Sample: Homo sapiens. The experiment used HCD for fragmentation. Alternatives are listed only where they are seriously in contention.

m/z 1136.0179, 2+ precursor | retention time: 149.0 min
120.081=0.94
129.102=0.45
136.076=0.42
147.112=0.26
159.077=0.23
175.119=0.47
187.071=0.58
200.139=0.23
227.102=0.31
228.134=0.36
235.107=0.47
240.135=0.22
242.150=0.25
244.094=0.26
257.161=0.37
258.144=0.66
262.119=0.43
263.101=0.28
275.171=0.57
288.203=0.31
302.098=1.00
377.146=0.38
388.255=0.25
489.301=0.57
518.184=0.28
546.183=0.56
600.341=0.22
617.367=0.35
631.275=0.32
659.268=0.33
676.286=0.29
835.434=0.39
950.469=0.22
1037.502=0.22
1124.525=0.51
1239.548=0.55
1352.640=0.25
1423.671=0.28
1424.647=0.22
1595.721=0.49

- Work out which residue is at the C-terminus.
  Lysine, K.

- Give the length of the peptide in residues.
  Peptide length = 21 residues.

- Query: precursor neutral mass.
  It comes to 2270.021 Da, via (m/z − 1.00728) × 2.

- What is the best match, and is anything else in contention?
  GEDFNLGDALDSSN[Deamidated]SMQTIQK, 0.99

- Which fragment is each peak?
  120.081: immonium F, 129.102: y(1)-H2O, 147.112: y(1), 159.077: a(2), 187.071: b(2), 200.139: internal-NL-CO, 228.134: internal-NL, 235.107: internal-DF-CO, 242.150: internal-IQ, 244.094: internal-GDA, 257.161: y(2)-H2O, 258.144: y(2)-NH3, 262.119: internal-FN, 263.101: internal-DF, 275.171: y(2), 302.098: b(3), 377.146: internal-DFN, 388.255: y(3), 489.301: y(4), 546.183: b(5)-NH3, 617.367: y(5), 659.268: b(6)-NH3, 676.286: b(6), 835.434: y(7), 950.469: y(8), 1037.502: y(9), 1124.525: y(10), 1239.548: y(11), 1352.640: y(12), 1423.671: y(13), 1595.721: y(15)

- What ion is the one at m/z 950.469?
  m/z 950.469 is labelled y(8), which refers to the last 8 residues (NSMQTIQK), charge 1+.